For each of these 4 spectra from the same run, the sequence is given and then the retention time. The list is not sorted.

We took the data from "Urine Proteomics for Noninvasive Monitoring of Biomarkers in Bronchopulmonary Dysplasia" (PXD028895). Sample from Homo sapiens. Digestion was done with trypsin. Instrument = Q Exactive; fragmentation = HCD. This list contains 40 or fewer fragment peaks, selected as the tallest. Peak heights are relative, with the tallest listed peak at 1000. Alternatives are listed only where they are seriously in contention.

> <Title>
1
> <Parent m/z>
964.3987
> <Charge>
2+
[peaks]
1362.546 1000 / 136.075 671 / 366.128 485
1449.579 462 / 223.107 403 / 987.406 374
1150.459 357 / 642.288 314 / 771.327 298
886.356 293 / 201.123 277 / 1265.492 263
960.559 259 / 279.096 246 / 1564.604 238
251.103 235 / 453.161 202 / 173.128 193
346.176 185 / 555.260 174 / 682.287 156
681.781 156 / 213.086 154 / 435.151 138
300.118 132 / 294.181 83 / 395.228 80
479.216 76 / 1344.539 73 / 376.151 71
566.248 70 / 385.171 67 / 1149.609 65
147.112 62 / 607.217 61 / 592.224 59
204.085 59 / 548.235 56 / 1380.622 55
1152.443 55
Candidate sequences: {"ISYDSPDYTDESC[+57.0215]TFK": "99%"}
Fragment annotation: 136.075 [Y immonium] | 147.112 [y1] | 173.128 [a2] | 201.123 [b2] | 213.086 [internal PD] | 223.107 [internal SY-CO] | 251.103 [internal SY] | 279.096 [internal YD] | 294.181 [y2] | 300.118 [internal DSP] | 346.176 [b3-H2O] | 366.128 [internal SYD] | 376.151 [internal PDY] | 395.228 [y3] | 453.161 [internal SYDS] | 479.216 [b4] | 548.235 [b5-H2O] | 555.260 [y4] | 566.248 [b5] | 592.224 [internal PDYTD] | 642.288 [y5] | 681.781 [y11 2+] | 682.287 [y11 2+ isotope] | 771.327 [y6] | 886.356 [y7] | 987.406 [y8] | 1150.459 [y9] | 1265.492 [y10] | 1344.539 [y11-H2O] | 1362.546 [y11] | 1449.579 [y12] | 1564.604 [y13]
RT: 29.5 min

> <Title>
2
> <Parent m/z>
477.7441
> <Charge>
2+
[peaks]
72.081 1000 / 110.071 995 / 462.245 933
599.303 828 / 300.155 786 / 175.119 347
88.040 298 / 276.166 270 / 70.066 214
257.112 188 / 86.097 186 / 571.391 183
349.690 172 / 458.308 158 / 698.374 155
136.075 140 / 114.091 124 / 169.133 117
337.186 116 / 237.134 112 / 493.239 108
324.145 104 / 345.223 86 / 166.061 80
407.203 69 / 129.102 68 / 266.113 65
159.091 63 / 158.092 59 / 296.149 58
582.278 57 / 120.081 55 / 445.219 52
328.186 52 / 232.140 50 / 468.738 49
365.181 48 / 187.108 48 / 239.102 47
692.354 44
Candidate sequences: {"[+27.9949]-IDVHWTR": "90%"}
Fragment annotation: 72.081 [V immonium] | 86.097 [L/I immonium] | 88.040 [D immonium] | 110.071 [H immonium] | 114.091 [a1] | 158.092 [y1-NH3] | 159.091 [W immonium] | 175.119 [y1] | 237.134 [internal VH] | 239.102 [b2-H2O] | 257.112 [b2] | 276.166 [y2] | 296.149 [internal HW-CO] | 300.155 [y4 2+] | 324.145 [internal HW] | 328.186 [a3] | 349.690 [y5 2+] | 407.203 [y6 2+] | 445.219 [y3-NH3] | 462.245 [y3] | 468.738 [precursor-H2O 2+] | 493.239 [b4] | 582.278 [y4-NH3] | 599.303 [y4] | 698.374 [y5]
RT: 34.6 min

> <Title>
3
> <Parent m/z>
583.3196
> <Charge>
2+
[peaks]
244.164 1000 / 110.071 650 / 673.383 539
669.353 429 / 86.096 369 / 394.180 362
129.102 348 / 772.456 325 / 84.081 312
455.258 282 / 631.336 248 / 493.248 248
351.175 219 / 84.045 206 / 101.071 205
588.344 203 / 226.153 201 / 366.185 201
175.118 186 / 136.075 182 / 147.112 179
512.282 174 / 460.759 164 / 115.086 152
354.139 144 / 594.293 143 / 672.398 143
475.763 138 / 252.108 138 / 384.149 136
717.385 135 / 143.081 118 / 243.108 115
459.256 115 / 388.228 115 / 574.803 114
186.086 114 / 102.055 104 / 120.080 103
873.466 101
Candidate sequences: {"[+43.0058]-VNHVTLSQPK": "90%"}
Fragment annotation: 84.045 [Q-NH3 immonium] | 84.081 [K-NH3 immonium] | 86.096 [L/I immonium] | 101.071 [Q immonium] | 110.071 [H immonium] | 115.086 [a1] | 129.102 [y1-H2O] | 143.081 [b1] | 147.112 [y1] | 226.153 [y2-H2O] | 244.164 [y2] | 252.108 [internal NH] | 351.175 [internal NHV] | 366.185 [a3] | 394.180 [b3] | 455.258 [y8 2+] | 459.256 [y4] | 493.248 [b4] | 512.282 [y9 2+] | 574.803 [precursor-NH3 2+] | 594.293 [b5] | 673.383 [y6] | 772.456 [y7]
RT: 22.0 min

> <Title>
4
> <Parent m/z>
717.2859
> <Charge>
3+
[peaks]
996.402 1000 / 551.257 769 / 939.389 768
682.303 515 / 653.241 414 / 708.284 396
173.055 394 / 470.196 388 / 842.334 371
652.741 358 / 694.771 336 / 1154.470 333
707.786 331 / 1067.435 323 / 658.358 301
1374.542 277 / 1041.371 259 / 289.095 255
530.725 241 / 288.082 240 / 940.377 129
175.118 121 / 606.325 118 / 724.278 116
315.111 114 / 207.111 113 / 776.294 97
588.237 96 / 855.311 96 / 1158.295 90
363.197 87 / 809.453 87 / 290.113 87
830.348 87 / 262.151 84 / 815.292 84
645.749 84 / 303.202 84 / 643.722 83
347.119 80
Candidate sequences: {"[+43.0058]-EDSC[+57.0215]QLGYSAGPC[+57.0215]MGMTSR": "85%", "another sequence or form": "15%"}
Fragment annotation: 173.055 [b1] | 175.118 [y1] | 262.151 [y2] | 288.082 [b2] | 289.095 [internal C[+57.0215]Q] | 315.111 [internal GPC[+57.0215]] | 347.119 [a3] | 363.197 [y3] | 470.196 [y8 2+] | 551.257 [y5] | 682.303 [y6] | 776.294 [b6] | 815.292 [b7-H2O] | 842.334 [y7] | 939.389 [y8] | 996.402 [y9] | 1067.435 [y10] | 1154.470 [y11] | 1374.542 [y13]
RT: 34.8 min